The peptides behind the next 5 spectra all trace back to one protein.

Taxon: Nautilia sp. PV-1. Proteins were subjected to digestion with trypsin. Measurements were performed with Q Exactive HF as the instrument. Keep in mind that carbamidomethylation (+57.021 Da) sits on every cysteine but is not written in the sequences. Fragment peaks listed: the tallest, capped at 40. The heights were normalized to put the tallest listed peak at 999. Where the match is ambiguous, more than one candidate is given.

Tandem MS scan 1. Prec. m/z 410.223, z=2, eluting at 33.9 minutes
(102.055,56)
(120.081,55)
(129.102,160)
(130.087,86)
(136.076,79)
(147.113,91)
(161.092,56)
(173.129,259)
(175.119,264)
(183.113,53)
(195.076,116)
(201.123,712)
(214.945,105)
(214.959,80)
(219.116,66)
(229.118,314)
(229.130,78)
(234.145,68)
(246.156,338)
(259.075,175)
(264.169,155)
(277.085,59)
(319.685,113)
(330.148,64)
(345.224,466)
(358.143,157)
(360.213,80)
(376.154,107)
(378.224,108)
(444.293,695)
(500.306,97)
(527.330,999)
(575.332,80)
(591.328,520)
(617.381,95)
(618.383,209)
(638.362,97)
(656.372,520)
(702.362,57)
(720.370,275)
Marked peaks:
y1: 175.119
y2: 246.156
y3: 345.224
y4: 444.293
y5: 591.328
y6: 720.370
b2: 229.118
b3: 376.154
y2-NH3: 229.130
y5-CH4SO: 527.330
y6-CH4SO: 656.372
y6-H2O: 702.362
b3-H2O: 358.143
a2: 201.123
precursor-CH4SO++: 378.224
int(EM[Oxidation]-H2O): 259.075
int(EM[Oxidation]): 277.085
imm. E: 102.055
Shortlist:
* VEM[Oxidation]VVAR, probability 99%

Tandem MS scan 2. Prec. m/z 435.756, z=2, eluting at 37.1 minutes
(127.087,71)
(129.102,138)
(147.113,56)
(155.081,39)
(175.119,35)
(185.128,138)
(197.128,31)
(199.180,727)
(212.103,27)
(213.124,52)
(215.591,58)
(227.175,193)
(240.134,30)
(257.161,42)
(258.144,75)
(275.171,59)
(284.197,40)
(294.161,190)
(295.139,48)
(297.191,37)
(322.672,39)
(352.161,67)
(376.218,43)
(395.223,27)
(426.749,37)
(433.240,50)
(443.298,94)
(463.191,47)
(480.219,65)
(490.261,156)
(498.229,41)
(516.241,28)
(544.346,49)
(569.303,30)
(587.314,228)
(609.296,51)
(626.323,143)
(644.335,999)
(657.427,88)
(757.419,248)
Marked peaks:
y1: 147.113
y2: 275.171
y3: 376.218
y4: 433.240
y5: 490.261
y6: 587.314
y6++: 294.161
y7: 644.335
y7++: 322.672
y8: 757.419
b2: 227.175
b3: 284.197
y1-H2O: 129.102
y2-H2O: 257.161
y2-NH3: 258.144
y6-H2O: 569.303
y7-H2O: 626.323
a2: 199.180
precursor-H2O++: 426.749
int(GP-CO): 127.087
int(GP): 155.081
int(GPG): 212.103
Shortlist:
* ILGPGGTQK, probability 99%

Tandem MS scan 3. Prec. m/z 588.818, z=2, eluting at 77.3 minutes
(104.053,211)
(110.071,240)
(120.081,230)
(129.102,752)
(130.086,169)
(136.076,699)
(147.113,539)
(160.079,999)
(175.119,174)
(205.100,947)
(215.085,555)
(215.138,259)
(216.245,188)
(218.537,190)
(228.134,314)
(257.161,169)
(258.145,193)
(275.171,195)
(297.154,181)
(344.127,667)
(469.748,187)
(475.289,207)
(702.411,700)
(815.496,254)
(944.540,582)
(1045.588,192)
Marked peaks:
y1: 147.113
y2: 275.171
y4: 475.289
y6: 702.411
y7: 815.496
y8: 944.540
y9: 1045.588
y1-H2O: 129.102
y1-NH3: 130.086
y2-H2O: 257.161
y2-NH3: 258.145
b2-H2O: 215.085
b3-H2O: 344.127
a2: 205.100
int(IN): 228.134
imm. M: 104.053
Shortlist:
* MTEIINSIQK, probability 99%

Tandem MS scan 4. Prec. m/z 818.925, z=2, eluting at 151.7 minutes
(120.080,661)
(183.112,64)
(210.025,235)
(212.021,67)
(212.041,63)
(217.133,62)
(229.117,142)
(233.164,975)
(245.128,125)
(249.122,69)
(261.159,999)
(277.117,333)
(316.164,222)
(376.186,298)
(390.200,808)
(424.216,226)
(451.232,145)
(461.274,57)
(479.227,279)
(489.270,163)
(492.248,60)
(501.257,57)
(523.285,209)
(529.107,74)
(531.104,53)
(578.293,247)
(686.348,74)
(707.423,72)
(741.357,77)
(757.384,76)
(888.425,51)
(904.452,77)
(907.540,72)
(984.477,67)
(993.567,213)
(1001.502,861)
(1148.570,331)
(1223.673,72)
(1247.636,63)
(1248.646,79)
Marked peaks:
y3: 424.216
y4: 523.285
y5: 686.348
y6: 757.384
y7: 904.452
y8: 1001.502
y8++: 501.257
y9: 1148.570
y10: 1247.636
b2: 261.159
b3: 390.200
b4: 489.270
y8-NH3: 984.477
a2: 233.164
a4: 461.274
int(FP-CO): 217.133
int(EV): 229.117
int(FP): 245.128
int(FE-CO): 249.122
int(FE): 277.117
int(PFA): 316.164
int(FEV): 376.186
int(PFAY): 479.227
int(PFAYV): 578.293
int(PFAYVY): 741.357
imm. F: 120.080
y10 13C: 1248.646
Shortlist:
* LFEVFPFAYVYNK, probability 98%

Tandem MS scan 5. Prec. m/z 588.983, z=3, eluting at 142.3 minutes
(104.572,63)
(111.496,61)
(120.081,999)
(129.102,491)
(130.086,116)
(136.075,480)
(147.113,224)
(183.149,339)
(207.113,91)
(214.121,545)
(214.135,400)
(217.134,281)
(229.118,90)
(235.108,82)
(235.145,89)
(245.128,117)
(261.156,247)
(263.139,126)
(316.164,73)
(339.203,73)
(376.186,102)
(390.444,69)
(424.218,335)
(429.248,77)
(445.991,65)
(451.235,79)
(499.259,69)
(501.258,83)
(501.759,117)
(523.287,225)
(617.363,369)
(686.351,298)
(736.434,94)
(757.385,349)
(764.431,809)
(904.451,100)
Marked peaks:
y1: 147.113
y2: 261.156
y3: 424.218
y4: 523.287
y5: 686.351
y6: 757.385
y7: 904.451
y8++: 501.258
b5: 617.363
b6: 764.431
y1-H2O: 129.102
y1-NH3: 130.086
a6: 736.434
int(AY-CO): 207.113
int(FP-CO): 217.134
int(EV): 229.118
int(AY): 235.108
int(YV-CO): 235.145
int(FP): 245.128
int(YV): 263.139
int(PFA): 316.164
int(FEV): 376.186
imm. F: 120.081
imm. Y: 136.075
Shortlist:
* KLFEVFPFAYVYNK, probability 99%

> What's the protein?
Fructose-1,6-bisphosphatase class 1 (fbp, B9L5J9, Nautilia profundicola).

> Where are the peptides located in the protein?
MTEIINSIQK (1-10), VEMVVAR (125-131), ILGPGGTQK (160-168), KLFEVFPFAYVYNK (224-237), LFEVFPFAYVYNK (225-237).

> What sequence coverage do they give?
40 of 283 amino acid residues (14%).